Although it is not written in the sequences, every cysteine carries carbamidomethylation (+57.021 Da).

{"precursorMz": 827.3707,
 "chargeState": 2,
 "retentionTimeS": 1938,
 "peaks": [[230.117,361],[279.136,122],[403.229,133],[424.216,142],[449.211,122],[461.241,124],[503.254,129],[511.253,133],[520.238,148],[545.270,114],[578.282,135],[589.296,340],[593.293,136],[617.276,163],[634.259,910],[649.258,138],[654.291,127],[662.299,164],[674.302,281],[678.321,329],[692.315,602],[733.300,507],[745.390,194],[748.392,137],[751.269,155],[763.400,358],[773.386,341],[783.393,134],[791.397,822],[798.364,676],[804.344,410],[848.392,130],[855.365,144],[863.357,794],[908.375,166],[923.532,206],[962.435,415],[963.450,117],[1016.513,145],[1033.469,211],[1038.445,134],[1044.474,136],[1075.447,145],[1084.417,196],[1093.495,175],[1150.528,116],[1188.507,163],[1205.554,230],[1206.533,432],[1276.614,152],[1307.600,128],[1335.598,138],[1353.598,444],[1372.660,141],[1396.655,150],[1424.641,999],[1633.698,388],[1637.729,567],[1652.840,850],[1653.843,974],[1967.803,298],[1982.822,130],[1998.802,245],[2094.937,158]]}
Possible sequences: {"YGLDATAVGDEGGFAPN": "99%"}
Chemical formula: C72H104N18O27; Theoretical neutral mass: 1652.7318 Da; Cleavages seen: 9 of 16; Observed mass: 1652.727 Da; Order not shown by the fragments: Y1-D4, G9-D10, E11-G13, P16-N17
Peak assignments:
230.12,y2
449.21,b4
520.24,b5
674.30,b7-18
692.32,b7
763.40,a8
773.39,b8-18
791.40,b8
863.36,y9
962.44,y10
963.45,b10
1033.47,y11
1188.51,b13-18
1205.55,y13
1206.53,b13
1335.60,b14-18
1353.60,b14
1396.66,a15
1424.64,b15

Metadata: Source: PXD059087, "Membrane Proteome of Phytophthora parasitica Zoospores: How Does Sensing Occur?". The sample is from Phytophthora nicotianae. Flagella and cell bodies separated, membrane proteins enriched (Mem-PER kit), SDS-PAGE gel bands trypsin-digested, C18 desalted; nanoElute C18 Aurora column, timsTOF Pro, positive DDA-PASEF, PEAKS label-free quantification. The sample: material: zoospore flagella membrane fraction; time: zoospore stage; medium: V8 liquid medium, then 2% water agar for 7 days, zoospores released in water; extract: membrane-enriched (Mem-PER), SDS-PAGE gel band in-gel tryptic digest. Proteins were digested with trypsin. Spectrometer: timsTOF Pro.